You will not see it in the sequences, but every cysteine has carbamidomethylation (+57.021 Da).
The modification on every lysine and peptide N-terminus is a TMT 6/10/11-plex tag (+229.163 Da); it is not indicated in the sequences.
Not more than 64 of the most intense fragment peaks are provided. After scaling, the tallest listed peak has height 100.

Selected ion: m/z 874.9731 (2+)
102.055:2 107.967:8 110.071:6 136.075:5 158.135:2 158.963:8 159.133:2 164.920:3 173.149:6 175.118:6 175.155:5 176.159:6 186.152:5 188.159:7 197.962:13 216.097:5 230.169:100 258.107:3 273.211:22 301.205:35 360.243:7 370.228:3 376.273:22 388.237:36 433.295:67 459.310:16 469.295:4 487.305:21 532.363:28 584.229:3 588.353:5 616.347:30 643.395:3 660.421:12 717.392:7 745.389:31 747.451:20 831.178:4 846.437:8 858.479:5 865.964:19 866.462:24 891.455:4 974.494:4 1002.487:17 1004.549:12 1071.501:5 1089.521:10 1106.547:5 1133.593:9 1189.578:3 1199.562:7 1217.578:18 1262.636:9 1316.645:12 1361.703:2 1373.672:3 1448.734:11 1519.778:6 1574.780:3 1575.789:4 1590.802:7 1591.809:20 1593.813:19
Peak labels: 376.273 y1 +K | 433.295 y2 +G | 532.363 y3 +V | 660.421 y4 +Q | 747.451 y5 +S | 1004.549 y7 +EQ | 1133.593 y8 +E | 1262.636 y9 +E | 1361.703 y10 +V | 1448.734 y11 +S | 301.205 b1 +A | 388.237 b2 +S | 487.305 b3 +V | 616.347 b4 +E | 745.389 b5 +E | 1002.487 b7 +EQ | 1089.521 b8 +S | 1217.578 b9 +Q | 1316.645 b10 +V | 1373.672 b11 +G | 643.395 y4-NH3 | 858.479 y6-NH3 | 370.228 b2-H2O | 469.295 b3-H2O | 1071.501 b8-H2O | 1199.562 b9-H2O | 273.211 a1 | 360.243 a2 | 459.310 a3 | 588.353 a4 | 717.392 a5 | 974.494 a7 | 1189.578 a9 | 865.964 precursor-H2O 2+ | 866.462 precursor-NH3 2+ | 216.097 internal QS | 258.107 internal EQ | 102.055 immonium E | 230.169 cleaved tag
Hits:
* ASVEEEQSQVGK (0.99)
Chemical formula: C68[13C]8H127N17[15N]2O27
Precursor error: -2.4 ppm
Cleavages seen: 10 of 11
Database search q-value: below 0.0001
Protein: GTPase IMAP family member 8 (Gimap8, Q75N62)
Location: 440-451
Observed mass: 1747.932 Da
Order taken from the database: E6-Q7

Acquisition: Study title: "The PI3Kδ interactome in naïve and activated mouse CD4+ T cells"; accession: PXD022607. Origin (species): Mus musculus. The sample: material: CD4+ T cell blasts; extract: streptavidin affinity purification; mixed: p110δ-AviTag vs control pull-down, unstimulated vs TCR-stimulated. For digestion, trypsin was used. Spectra from Q Exactive Plus, fragmentation method HCD.